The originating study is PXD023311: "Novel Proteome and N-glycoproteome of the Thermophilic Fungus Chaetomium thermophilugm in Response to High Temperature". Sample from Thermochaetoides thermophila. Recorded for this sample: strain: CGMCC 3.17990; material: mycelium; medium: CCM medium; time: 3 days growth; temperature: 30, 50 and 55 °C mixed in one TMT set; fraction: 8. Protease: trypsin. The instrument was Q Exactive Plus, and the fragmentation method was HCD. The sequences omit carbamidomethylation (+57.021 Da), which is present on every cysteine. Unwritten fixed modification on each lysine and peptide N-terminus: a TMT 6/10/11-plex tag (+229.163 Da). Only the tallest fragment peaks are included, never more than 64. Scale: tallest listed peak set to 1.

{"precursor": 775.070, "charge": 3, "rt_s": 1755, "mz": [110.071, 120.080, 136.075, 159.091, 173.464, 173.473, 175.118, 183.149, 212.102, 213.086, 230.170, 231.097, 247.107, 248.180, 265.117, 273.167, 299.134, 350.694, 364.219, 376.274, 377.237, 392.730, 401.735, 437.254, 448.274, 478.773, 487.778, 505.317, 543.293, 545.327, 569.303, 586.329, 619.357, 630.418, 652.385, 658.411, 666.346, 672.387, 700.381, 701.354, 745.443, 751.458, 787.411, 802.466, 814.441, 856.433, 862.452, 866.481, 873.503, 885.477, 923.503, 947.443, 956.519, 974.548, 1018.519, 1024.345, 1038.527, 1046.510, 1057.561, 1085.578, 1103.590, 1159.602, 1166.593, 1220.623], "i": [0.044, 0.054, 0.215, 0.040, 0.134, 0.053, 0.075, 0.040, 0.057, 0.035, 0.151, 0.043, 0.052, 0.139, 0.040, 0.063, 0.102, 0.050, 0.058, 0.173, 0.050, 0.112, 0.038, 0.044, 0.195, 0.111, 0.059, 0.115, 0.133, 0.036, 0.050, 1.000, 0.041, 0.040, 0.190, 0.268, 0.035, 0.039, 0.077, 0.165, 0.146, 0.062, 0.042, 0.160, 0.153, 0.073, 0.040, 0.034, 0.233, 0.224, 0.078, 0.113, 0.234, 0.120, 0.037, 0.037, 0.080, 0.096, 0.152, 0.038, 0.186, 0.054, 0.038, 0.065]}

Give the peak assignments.
175.118	y1+ +R
586.329	y5+
701.354	y6+ +D
814.441	y7+ +I
885.477	y8+ +A
956.519	y9+ +A
1057.561	y10+ +T
1220.623	y11+ +Y
377.237	b1+ +F
448.274	b2+ +A
545.327	b3+ +P
658.411	b4+ +I
745.443	b5+ +S
802.466	b6+ +G
873.503	b7+ +A
974.548	b8+ +T
1103.590	b9+ +E
569.303	y5-NH3+
1085.578	b9-H2O+
630.418	a4+
213.086	internal-DP
231.097	internal-TE
247.107	internal-YT-H2O
265.117	internal-YT
120.080	imm(F)
136.075	imm(Y)
230.170	cleaved tag

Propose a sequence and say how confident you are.
FAPISGATEYTAAIDPINSR (high, 99%)